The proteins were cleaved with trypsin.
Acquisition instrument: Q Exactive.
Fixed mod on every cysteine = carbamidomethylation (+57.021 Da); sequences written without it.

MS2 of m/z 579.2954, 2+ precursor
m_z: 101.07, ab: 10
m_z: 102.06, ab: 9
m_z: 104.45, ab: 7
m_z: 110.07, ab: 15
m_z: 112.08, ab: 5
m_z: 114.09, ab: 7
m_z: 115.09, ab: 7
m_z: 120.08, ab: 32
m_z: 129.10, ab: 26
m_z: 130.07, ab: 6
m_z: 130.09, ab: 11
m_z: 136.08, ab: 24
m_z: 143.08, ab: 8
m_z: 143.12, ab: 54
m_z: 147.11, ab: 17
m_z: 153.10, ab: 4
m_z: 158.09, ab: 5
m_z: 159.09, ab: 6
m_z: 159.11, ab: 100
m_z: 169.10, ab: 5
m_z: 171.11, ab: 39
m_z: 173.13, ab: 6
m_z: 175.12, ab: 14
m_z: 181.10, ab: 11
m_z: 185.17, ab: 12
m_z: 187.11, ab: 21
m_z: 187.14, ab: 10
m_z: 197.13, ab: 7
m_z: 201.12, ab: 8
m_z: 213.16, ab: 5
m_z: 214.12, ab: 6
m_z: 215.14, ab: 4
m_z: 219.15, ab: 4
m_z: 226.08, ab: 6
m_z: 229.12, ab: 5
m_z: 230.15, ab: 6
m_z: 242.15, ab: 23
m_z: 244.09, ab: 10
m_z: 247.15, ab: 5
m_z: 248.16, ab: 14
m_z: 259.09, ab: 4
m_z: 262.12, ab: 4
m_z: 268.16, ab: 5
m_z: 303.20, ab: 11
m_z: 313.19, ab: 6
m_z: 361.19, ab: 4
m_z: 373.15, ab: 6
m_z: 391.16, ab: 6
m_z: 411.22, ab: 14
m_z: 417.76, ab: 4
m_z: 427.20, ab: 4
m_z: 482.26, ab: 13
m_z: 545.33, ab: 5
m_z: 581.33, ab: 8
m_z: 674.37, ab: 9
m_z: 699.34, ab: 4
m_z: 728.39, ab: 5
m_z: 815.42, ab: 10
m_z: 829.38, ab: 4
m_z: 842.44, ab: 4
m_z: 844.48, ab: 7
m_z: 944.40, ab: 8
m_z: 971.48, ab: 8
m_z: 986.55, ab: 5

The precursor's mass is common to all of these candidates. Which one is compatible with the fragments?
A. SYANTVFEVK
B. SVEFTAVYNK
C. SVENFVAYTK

Choice C (SVENFVAYTK). For the b and y ions, the match counts are 1 for A, 4 for B and 8 for C.

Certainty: 0.99
Fragment assignments: 102.06 immonium E, 120.08 immonium F, 129.10 y1-H2O, 130.09 y1-NH3, 136.08 immonium Y, 147.11 y1, 159.11 a2, 169.10 b2-H2O, 187.11 b2, 230.15 y2-H2O, 248.16 y2, 361.19 int NFV, 373.15 int ENF-H2O, 391.16 int ENF, 411.22 y3, 482.26 y4, 581.33 y5, 842.44 y7, 971.48 y8